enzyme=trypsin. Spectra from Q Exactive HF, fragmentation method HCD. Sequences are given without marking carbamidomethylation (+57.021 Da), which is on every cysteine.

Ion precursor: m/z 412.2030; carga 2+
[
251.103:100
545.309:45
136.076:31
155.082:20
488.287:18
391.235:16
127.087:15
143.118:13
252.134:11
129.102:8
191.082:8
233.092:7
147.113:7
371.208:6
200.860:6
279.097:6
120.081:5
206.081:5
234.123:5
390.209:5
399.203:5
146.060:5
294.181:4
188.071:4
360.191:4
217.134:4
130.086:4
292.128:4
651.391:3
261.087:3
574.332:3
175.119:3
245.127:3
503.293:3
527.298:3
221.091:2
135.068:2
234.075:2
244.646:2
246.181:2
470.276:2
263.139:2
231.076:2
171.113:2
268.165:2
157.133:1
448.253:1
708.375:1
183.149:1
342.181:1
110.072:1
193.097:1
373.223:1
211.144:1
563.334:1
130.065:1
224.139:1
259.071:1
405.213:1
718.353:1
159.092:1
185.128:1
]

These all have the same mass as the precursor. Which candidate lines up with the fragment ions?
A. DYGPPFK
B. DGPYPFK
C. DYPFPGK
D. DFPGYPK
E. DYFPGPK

A, that is, DYGPPFK.

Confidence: near certain
Fragment assignments:
F immonium 120.08
int. GP-CO 127.09
y1-H2O 129.10
y1-NH3 130.09
Y immonium 136.08
y1 147.11
int. GP 155.08
int. YG-CO 193.10
int. PF-CO 217.13
int. YG 221.09
y4++ 244.65
int. PF 245.13
a2 251.10
int. GPP 252.13
b2-H2O 261.09
b2 279.10
y2 294.18
int. PPF 342.18
y3-H2O 373.22
y3 391.24
int. GPPF 399.20
y4-H2O 470.28
y4 488.29
y5 545.31
y6 708.38